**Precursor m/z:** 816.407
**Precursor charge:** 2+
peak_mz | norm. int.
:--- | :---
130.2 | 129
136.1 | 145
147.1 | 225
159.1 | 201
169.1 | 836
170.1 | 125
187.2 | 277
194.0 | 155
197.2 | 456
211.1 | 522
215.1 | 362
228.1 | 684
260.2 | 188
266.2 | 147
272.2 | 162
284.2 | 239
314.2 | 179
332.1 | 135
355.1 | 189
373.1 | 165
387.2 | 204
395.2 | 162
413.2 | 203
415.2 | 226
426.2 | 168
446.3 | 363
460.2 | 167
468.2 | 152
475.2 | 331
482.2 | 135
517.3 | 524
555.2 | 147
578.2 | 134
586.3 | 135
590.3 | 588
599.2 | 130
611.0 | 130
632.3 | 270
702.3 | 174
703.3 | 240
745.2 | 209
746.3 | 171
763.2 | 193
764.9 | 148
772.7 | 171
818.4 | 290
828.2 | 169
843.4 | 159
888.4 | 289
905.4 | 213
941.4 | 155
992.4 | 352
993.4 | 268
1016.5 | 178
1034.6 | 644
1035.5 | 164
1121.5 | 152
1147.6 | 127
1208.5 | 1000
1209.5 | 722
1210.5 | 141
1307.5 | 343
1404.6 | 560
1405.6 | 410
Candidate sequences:
1. VQPVSESSWDAWIK [secure]
Formula: C75H110N18O23; Calculated monoisotopic mass: 1630.7991 Da; Bonds covered: 12 of 13; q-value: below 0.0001; Protein match: Peptidase M61 (Tery_1038, Q117B4)
Matched peaks: 1208.5 is y10, 1209.5 is y10+i, 228.1 is b2, 1404.6 is y12, 517.3 is y4, 211.1 is b2-17, 1405.6 is y12+i, 446.3 is y3, 992.4 is y8, 1307.5 is y11, 818.4 is y6, 888.4 is y7-17, 632.3 is y5, 993.4 is y8+i, 147.1 is y1, 905.4 is y7, 159.1 is imm(W), 260.2 is y2, 1121.5 is y9

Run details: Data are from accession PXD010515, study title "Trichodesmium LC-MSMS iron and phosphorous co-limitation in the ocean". Sample organism: Trichodesmium erythraeum IMS101. Sample conditions: strain: IMS101. Cleaved with trypsin. The spectra were recorded on Orbitrap Fusion. Fragment m/z values are accurate only to about 0.5.